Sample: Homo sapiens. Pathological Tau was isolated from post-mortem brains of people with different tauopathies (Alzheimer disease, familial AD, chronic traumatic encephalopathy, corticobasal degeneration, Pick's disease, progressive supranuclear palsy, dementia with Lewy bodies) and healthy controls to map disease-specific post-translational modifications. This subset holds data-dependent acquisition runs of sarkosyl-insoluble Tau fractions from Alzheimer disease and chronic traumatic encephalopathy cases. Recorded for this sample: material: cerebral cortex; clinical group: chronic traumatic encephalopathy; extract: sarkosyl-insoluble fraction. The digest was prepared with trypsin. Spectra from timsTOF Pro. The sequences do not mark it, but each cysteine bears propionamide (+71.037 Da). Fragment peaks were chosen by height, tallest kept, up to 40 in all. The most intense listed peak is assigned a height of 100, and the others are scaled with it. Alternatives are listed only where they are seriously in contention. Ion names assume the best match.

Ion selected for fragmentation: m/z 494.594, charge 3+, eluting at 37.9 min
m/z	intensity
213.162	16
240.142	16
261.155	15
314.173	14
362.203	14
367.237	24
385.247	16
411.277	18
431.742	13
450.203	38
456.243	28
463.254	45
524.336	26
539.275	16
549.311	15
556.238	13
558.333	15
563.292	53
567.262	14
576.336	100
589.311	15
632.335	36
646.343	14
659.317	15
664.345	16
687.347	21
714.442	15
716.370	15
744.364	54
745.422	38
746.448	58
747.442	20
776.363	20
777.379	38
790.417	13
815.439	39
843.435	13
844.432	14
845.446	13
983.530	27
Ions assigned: 261.155 = y2 +NK, 632.335 = y6, 745.422 = y7 +L, 983.530 = y9 +TH, 539.275 = b9(2+), 659.317 = b12-H2O(2+)
Best hit: CPNLTHLNLSGNK 90%
Mods: only the fixed ones; Molecular formula: C62H104N20O20S; Monoisotopic mass: 1480.7456 Da; Explained intensity: 15%; Protein's organism: Homo sapiens; Observed mass: 1480.760 Da; Order taken from the database: C1-L4, T5-H6, N8-L9, S10-G11, N12-K13